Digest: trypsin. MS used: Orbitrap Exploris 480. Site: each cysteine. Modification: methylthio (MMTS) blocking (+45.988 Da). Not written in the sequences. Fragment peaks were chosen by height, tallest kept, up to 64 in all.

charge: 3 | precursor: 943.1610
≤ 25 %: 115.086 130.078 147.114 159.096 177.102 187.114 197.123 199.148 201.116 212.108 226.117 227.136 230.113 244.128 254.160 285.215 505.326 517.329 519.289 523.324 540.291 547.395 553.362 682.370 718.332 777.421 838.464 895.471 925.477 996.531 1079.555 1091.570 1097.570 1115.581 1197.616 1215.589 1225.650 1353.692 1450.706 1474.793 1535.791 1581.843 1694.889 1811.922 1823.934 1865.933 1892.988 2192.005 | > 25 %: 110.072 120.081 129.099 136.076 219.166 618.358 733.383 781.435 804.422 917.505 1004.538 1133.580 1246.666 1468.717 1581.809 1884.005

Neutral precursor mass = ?
With 1.00728 as the proton mass, (m/z − 1.00728) × 3 = 2826.461 Da.

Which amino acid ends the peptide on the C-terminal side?
R = arginine.

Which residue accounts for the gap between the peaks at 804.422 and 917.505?
Difference 113.083, in line with leucine or isoleucine (L/I) (residue mass 113.084).

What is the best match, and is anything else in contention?
RPPPSFVGGTTQQDILESIADVGSTVR, very strong, 99%

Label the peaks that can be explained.
imm F = 120.081; internal-VGS-H2O = 226.117; internal-TQ = 230.113; internal-VGS = 244.128; b2 = 254.160; y5 = 519.289; b11-H2O(2+) = 540.291; y6 = 618.358; b6 = 682.370; y7 = 733.383; b7 = 781.435; y8 = 804.422; b8 = 838.464; b9 = 895.471; y9 = 917.505; b10 = 996.531; y10 = 1004.538; b11-H2O = 1079.555; b11 = 1097.570; y11-H2O = 1115.581; y11 = 1133.580; b12 = 1225.650; y12 = 1246.666; b13 = 1353.692; b14-H2O = 1450.706; b14 = 1468.717; y14 = 1474.793; b15 = 1581.809; b16 = 1694.889; b17 = 1823.934

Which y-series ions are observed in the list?
y5, y6, y7, y8, y9, y10, y11, y12 and y14.

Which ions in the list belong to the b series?
b2, b6, b7, b8, b9, b10, b11, b12, b13, b14, b15, b16 and b17.

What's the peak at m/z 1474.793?
m/z 1474.793: y14, the last 14 residues (DILESIADVGSTVR), charge 1+.